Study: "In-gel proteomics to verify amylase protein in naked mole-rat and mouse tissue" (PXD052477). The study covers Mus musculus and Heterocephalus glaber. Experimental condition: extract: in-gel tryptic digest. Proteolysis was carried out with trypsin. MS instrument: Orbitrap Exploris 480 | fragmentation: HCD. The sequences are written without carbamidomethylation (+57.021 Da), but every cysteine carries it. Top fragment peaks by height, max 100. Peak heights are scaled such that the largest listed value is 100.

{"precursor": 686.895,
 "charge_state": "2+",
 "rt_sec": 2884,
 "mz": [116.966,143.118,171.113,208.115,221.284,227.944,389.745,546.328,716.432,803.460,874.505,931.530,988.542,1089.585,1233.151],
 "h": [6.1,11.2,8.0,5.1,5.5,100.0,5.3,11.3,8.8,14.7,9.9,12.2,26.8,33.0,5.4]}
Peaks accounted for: y6 (546.328), y8 +GL (716.432), y9 +S (803.460), y10 +A (874.505), y11 +G (931.530), y12 +G (988.542), y13 +T (1089.585), b2 +AV (171.113), a2 (143.118)
Call: AVITGGASGLGLGTAK
Confidence: very strong, 99%
PTMs: none
Intensity explained: 52%
From protein: 3-hydroxyacyl-CoA dehydrogenase type-2 (Hsd17b10, G5BAY5)
Protein positions: 13-28
Protein's organism: Heterocephalus glaber
Measured neutral mass: 1371.775 Da
Peptide ends: one end was not made by the enzyme
Order not shown by the fragments: A1-V2, G9-L10, G11-K16